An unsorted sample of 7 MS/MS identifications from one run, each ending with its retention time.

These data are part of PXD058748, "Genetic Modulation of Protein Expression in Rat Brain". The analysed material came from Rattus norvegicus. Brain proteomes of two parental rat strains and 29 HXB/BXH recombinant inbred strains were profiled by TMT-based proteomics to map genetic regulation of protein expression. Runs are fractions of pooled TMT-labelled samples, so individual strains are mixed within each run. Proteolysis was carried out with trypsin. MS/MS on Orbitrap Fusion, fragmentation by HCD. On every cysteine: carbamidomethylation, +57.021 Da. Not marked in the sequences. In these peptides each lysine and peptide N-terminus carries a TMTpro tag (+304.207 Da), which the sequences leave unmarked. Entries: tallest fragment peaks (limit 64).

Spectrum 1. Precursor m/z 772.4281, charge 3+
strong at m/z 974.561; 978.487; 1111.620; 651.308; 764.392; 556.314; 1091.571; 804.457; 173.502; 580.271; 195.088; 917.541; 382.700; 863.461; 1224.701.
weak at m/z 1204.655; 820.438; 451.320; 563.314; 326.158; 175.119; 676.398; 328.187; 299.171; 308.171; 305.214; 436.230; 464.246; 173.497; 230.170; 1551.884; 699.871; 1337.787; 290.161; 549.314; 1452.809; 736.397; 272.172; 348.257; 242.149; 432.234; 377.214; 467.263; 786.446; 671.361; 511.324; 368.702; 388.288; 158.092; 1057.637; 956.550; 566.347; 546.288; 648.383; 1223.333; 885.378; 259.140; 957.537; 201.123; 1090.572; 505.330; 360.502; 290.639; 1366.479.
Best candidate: CDAIVDLIHGIQIVSTTR, high, 99%
Explained peaks: {"175.119": "y1", "377.214": "y3", "464.246": "y4", "563.314": "y5", "676.398": "y6", "804.457": "y7", "917.541": "y8", "974.561": "y9", "1111.620": "y10", "556.314": "y10^2", "1224.701": "y11", "1337.787": "y12", "1452.809": "y13", "1551.884": "y14", "580.271": "b2", "651.308": "b3", "764.392": "b4", "863.461": "b5", "978.487": "b6", "1091.571": "b7", "1204.655": "b8", "671.361": "b9^2", "699.871": "b10^2", "820.438": "b12^2", "158.092": "y1-NH3", "259.140": "y2-NH3", "546.288": "y5-NH3", "786.446": "y7-H2O", "956.550": "y9-H2O", "957.537": "y9-NH3", "736.397": "a4", "195.088": "int(HG)", "242.149": "int(IQ)", "299.171": "int(GIQ)", "308.171": "int(IHG)", "328.187": "int(IVD)", "436.230": "int(HGIQ)", "305.214": "cleaved tag"}
tR = 98.9 min

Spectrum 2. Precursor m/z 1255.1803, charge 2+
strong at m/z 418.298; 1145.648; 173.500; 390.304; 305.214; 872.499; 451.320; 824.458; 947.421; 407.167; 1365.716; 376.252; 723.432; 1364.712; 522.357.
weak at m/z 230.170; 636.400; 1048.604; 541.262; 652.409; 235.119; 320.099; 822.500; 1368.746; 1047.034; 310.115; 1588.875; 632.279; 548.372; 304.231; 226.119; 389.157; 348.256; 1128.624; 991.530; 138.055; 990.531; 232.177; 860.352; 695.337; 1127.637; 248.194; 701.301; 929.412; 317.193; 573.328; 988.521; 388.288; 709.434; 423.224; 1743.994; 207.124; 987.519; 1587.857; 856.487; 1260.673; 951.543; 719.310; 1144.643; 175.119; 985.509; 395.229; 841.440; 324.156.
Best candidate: IPHGDPQSLDPPEVSNAK, high, 99%
Explained peaks: {"451.320": "y1", "522.357": "y2", "636.400": "y3", "723.432": "y4", "822.500": "y5", "951.543": "y6", "1048.604": "y7", "1145.648": "y8", "1260.673": "y9", "418.298": "b1", "652.409": "b3", "709.434": "b4", "824.458": "b5", "1364.712": "b10", "1127.637": "y8-H2O", "1128.624": "y8-NH3", "985.509": "b16-H2O^2", "390.304": "a1", "207.124": "int(PH-CO)", "226.119": "int(PQ)", "235.119": "int(PH)", "310.115": "int(HGD)", "324.156": "int(PPE)", "407.167": "int(PHGD)", "423.224": "int(LDPP)", "541.262": "int(PQSLD)", "632.279": "int(PHGDPQ)", "305.214": "cleaved tag", "1365.716": "b10 iso1"}
tR = 53.5 min

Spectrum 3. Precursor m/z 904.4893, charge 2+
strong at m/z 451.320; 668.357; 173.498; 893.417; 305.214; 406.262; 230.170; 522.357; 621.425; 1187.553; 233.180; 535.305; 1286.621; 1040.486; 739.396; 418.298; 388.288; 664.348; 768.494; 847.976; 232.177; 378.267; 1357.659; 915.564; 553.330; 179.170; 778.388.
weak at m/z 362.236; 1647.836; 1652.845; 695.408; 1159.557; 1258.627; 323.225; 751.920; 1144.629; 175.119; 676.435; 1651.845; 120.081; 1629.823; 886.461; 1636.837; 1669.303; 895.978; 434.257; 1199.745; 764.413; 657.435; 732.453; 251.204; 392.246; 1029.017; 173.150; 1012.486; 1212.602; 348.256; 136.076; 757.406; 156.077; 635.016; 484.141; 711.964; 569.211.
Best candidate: TEENDFFVAK, high, 99%
Explained peaks: {"451.320": "y1", "522.357": "y2", "621.425": "y3", "768.494": "y4", "915.564": "y5", "1144.629": "y7", "406.262": "b1", "535.305": "b2", "664.348": "b3", "778.388": "b4", "893.417": "b5", "1040.486": "b6", "1187.553": "b7", "1286.621": "b8", "1357.659": "b9", "378.267": "a1", "1012.486": "a6", "1159.557": "a7", "1258.627": "a8", "895.978": "parent-NH3^2", "120.081": "immonium F", "305.214": "cleaved tag"}
tR = 64.2 min

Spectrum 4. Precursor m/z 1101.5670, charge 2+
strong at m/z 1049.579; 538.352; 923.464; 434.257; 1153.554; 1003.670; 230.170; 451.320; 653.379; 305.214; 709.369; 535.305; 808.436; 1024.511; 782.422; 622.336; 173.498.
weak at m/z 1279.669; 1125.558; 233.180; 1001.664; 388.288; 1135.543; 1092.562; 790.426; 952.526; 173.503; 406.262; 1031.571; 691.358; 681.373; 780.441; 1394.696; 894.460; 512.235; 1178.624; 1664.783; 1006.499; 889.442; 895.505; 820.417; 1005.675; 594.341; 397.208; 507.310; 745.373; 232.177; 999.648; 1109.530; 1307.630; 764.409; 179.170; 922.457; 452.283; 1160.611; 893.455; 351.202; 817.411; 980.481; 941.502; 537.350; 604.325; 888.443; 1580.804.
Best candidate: ETSSVDTEPGLEDSK, high, 99%
Explained peaks: {"451.320": "y1", "538.352": "y2", "653.379": "y3", "782.422": "y4", "895.505": "y5", "952.526": "y6", "1049.579": "y7", "1178.624": "y8", "1279.669": "y9", "1394.696": "y10", "1580.804": "y12", "434.257": "b1", "535.305": "b2", "622.336": "b3", "709.369": "b4", "808.436": "b5", "923.464": "b6", "1024.511": "b7", "1153.554": "b8", "1307.630": "b10", "1664.783": "b13", "764.409": "y4-H2O", "1031.571": "y7-H2O", "1160.611": "y8-H2O", "604.325": "b3-H2O", "691.358": "b4-H2O", "790.426": "b5-H2O", "1006.499": "b7-H2O", "1135.543": "b8-H2O", "406.262": "a1", "507.310": "a2", "594.341": "a3", "681.373": "a4", "780.441": "a5", "1125.558": "a8", "1092.562": "parent-H2O^2", "397.208": "int(EPGL)", "512.235": "int(PGLED)", "305.214": "cleaved tag"}
tR = 37.4 min

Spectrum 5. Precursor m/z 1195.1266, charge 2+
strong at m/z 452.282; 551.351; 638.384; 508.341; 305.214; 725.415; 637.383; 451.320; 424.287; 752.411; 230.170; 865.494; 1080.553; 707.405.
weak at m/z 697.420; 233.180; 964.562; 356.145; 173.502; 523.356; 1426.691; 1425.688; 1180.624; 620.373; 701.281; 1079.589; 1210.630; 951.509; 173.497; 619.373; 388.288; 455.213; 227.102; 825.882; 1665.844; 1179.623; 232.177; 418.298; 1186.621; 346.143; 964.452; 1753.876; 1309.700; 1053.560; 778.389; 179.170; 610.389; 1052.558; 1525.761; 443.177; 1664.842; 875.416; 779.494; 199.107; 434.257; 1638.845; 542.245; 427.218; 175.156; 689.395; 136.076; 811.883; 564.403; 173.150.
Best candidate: FVSSPEEVMDVIDEGK, high, 99%
Explained peaks: {"451.320": "y1", "508.341": "y2", "637.383": "y3", "752.411": "y4", "865.494": "y5", "964.562": "y6", "1079.589": "y7", "1210.630": "y8", "1309.700": "y9", "1664.842": "y12", "452.282": "b1", "551.351": "b2", "638.384": "b3", "725.415": "b4", "951.509": "b6", "1080.553": "b7", "1179.623": "b8", "1425.688": "b10", "619.373": "y3-H2O", "620.373": "b3-H2O", "707.405": "b4-H2O", "424.287": "a1", "523.356": "a2", "610.389": "a3", "697.420": "a4", "1052.558": "a7", "1186.621": "parent-NH3^2", "199.107": "int(PE-CO)", "227.102": "int(PE)", "346.143": "int(VMD)", "356.145": "int(PEE)", "443.177": "int(SPEE)", "455.213": "int(PEEV)", "701.281": "int(PEEVMD)", "305.214": "cleaved tag", "1053.560": "a7 iso1", "1426.691": "b10 iso1", "1665.844": "y12 iso1"}
tR = 94.7 min

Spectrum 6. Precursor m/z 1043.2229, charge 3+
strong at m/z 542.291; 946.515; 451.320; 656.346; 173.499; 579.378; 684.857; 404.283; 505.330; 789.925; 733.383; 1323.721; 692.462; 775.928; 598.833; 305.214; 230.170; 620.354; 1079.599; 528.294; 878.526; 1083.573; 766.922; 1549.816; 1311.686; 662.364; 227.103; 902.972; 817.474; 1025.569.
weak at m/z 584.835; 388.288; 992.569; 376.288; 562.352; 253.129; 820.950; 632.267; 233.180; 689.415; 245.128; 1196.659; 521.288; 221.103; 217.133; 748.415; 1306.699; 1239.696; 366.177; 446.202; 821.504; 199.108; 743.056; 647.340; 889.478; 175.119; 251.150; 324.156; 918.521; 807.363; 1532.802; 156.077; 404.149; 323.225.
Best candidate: VTPSQEHLDGPLPEPFSNGEIQK, high, 99%
Explained peaks: {"451.320": "y1", "579.378": "y2", "692.462": "y3", "821.504": "y4", "878.526": "y5", "992.569": "y6", "1079.599": "y7", "1323.721": "y9", "662.364": "y9^2", "1549.816": "y11", "404.283": "b1", "505.330": "b2", "689.415": "b4", "817.474": "b5", "946.515": "b6", "1083.573": "b7", "542.291": "b7^2", "1196.659": "b8", "598.833": "b8^2", "1311.686": "b9", "656.346": "b9^2", "684.857": "b10^2", "733.383": "b11^2", "789.925": "b12^2", "902.972": "b14^2", "562.352": "y2-NH3", "1306.699": "y9-NH3", "1532.802": "y11-NH3", "647.340": "b9-H2O^2", "376.288": "a1", "918.521": "a6", "199.108": "int(TP)", "217.133": "int(PF-CO)", "227.103": "int(PE)", "245.128": "int(PF)", "251.150": "int(HL)", "324.156": "int(PEP)", "366.177": "int(HLD)", "446.202": "int(PFSN)", "632.267": "int(PFSNGE)", "305.214": "cleaved tag"}
tR = 78.8 min

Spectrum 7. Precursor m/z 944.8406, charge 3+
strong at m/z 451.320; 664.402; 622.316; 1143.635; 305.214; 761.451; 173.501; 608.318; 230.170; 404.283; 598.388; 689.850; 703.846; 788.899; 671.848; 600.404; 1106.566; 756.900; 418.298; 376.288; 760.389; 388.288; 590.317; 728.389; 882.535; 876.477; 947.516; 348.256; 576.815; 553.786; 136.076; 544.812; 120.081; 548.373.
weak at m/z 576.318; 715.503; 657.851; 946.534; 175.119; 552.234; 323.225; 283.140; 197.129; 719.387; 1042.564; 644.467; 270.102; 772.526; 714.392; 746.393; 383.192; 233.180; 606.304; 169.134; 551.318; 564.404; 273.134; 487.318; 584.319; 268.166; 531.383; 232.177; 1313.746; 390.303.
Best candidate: VM(+15.99)LPGQCHYLGLPVADYFK, high, 99%
Explained peaks: {"451.320": "y1", "598.388": "y2", "876.477": "y4", "947.516": "y5", "1143.635": "y7", "1313.746": "y9", "404.283": "b1", "551.318": "b2", "664.402": "b3", "761.451": "b4", "946.534": "b6", "1106.566": "b7", "622.316": "b8^2", "703.846": "b9^2", "760.389": "b10^2", "788.899": "b11^2", "487.318": "b2-CH4SO", "600.404": "b3-CH4SO", "882.535": "b6-CH4SO", "1042.564": "b7-CH4SO", "376.288": "a1", "169.134": "int(PV-CO)", "197.129": "int(PV)", "268.166": "int(LPG)", "283.140": "int(PGQ)", "383.192": "int(PVAD)", "120.081": "immonium F", "136.076": "immonium Y", "305.214": "cleaved tag"}
tR = 93.3 min